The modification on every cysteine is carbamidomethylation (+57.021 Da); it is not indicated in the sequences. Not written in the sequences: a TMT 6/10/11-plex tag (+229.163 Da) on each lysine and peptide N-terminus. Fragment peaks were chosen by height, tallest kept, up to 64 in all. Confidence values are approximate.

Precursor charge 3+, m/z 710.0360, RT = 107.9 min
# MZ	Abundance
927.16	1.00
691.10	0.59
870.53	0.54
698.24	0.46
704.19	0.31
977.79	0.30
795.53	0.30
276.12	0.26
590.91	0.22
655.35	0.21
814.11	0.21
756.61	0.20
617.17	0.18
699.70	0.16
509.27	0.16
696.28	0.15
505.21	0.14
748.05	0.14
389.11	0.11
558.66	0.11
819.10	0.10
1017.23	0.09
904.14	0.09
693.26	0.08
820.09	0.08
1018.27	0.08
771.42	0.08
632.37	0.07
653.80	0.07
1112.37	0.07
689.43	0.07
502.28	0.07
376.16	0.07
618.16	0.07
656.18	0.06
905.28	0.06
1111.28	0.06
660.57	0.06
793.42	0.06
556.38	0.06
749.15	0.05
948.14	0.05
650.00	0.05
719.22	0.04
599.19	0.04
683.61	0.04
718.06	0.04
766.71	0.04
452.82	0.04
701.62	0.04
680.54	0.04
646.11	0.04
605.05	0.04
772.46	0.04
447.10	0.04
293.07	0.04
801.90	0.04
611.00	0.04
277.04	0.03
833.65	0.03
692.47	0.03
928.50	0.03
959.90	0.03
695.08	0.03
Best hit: IGGGGFGEIYEAMDLLTR
Confidence in the match: secure
PTMs: only the fixed ones
Molecular formula: C92[13C]4H151N22[15N]O29S
Theoretical neutral mass: 2127.0873 Da
Precursor error: -0.5 ppm
Intensity explained: 63%
Bond coverage: 11 of 17
Protein match: Tau-tubulin kinase 1 (Ttbk1, Q6PCN3)
Position in protein: 40-57
Protein's organism: Mus musculus
Measured neutral mass: 2127.086 Da
Order taken from the database: I1-F6, G7-E8
What each peak is: 276.12 (y2), 389.11 (y3), 617.17 (y5), 748.05 (y6), 819.10 (y7), 948.14 (y8), 1111.28 (y9), 718.06 (b6), 904.14 (b8), 1017.23 (b9), 509.27 (b9++), 590.91 (b10++), 655.35 (b11++), 691.10 (b12++), 756.61 (b13++), 814.11 (b14++), 870.53 (b15++), 927.16 (b16++), 977.79 (b17++), 704.19 (p-H2O+++), 618.16 (y5 isotope), 749.15 (y6 isotope), 905.28 (b8 isotope), 1018.27 (b9 isotope)

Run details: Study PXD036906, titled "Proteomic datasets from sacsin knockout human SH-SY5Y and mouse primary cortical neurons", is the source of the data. Species sampled: Mus musculus. Protein digestion was performed with trypsin. Fragmentation: CID. The fragment scans are low resolution (about ±0.5 m/z).